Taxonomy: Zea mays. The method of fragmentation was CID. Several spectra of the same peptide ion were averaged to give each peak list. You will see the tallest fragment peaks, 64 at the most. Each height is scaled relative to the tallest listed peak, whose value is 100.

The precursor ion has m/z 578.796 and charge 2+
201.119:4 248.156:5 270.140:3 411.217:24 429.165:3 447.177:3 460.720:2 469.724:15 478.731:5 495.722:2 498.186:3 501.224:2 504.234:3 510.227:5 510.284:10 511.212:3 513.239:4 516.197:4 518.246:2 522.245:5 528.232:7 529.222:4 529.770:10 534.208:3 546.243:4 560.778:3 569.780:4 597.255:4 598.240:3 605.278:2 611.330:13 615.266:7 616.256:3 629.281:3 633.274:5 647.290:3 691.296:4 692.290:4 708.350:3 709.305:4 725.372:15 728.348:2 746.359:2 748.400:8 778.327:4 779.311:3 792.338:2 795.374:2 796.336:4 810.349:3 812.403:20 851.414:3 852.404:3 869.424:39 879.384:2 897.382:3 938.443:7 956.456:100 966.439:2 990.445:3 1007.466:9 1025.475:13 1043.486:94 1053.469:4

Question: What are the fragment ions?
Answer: {"248.16": "y2 +TK", "411.22": "y3 +Y", "510.28": "y4 +V", "611.33": "y5 +T", "725.37": "y6 +N", "812.40": "y7 +S", "869.42": "y8 +G", "956.46": "y9 +S", "478.73": "y9 2+", "1043.49": "y10 +S", "522.25": "y10 2+", "201.12": "b2 +IS", "546.24": "b6", "647.29": "b7 +T", "746.36": "b8 +V", "708.35": "y6-NH3", "795.37": "y7-NH3", "851.41": "y8-H2O", "852.40": "y8-NH3", "938.44": "y9-H2O", "469.72": "y9-H2O 2+", "1025.48": "y10-H2O", "513.24": "y10-H2O 2+", "270.14": "b3-H2O", "528.23": "b6-H2O", "529.22": "b6-NH3", "629.28": "b7-H2O", "728.35": "b8-H2O", "518.25": "a6", "569.78": "prec-H2O 2+"}

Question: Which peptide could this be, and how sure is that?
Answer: ISSGSNTVYTK
Confidence in the match: 99%

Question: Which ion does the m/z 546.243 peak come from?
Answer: At m/z 546.243: b6, corresponding to the first 6 residues (ISSGSN), charge 1+.